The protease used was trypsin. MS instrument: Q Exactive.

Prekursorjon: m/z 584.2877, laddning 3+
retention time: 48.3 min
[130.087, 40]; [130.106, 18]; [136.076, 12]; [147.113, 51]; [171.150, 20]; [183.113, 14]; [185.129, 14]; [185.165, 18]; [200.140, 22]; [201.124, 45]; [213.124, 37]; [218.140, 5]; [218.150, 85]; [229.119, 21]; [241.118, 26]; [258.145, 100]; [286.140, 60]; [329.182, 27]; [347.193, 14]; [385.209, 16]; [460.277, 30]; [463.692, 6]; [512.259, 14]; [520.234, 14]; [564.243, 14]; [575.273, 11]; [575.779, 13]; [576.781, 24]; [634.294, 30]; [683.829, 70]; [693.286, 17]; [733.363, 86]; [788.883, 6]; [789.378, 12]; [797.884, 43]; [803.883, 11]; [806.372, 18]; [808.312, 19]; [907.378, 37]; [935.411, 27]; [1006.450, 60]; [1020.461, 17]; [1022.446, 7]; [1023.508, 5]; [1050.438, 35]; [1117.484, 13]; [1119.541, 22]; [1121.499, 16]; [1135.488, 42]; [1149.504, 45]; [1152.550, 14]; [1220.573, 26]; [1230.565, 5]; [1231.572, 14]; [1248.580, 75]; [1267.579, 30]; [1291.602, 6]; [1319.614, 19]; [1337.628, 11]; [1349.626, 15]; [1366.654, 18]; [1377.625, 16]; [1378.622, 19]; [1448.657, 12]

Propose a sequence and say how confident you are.
1) (cam)-VEVVDEERYDIEAK (0.85)
2) another sequence or form (0.15)

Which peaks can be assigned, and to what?
mz,ion
147.11,y1
218.15,y2
347.19,y3
460.28,y4
1023.51,y8
512.26,y8^2
1152.55,y9
576.78,y9^2
1267.58,y10
634.29,y10^2
1366.65,y11
683.83,y11^2
733.36,y12^2
797.88,y13^2
286.14,b2
385.21,b3
130.09,y1-17
200.14,y2-18
201.12,y2-17
329.18,y3-18
1349.63,y11-17
788.88,y13-18^2
789.38,y13-17^2
258.15,a2
229.12,internal-EV
564.24,internal-ERYD
136.08,immonium Y

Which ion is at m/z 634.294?
What appears at m/z 634.294 is y10^2, namely the last 10 residues (DEERYDIEAK), charge 2+.

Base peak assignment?
m/z 258.145 is a2: the first 2 residues (VE), charge 1+, minus CO.

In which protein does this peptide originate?
Troponin I, slow skeletal muscle (Tnni1, Q9WUZ5), residues 73 to 86.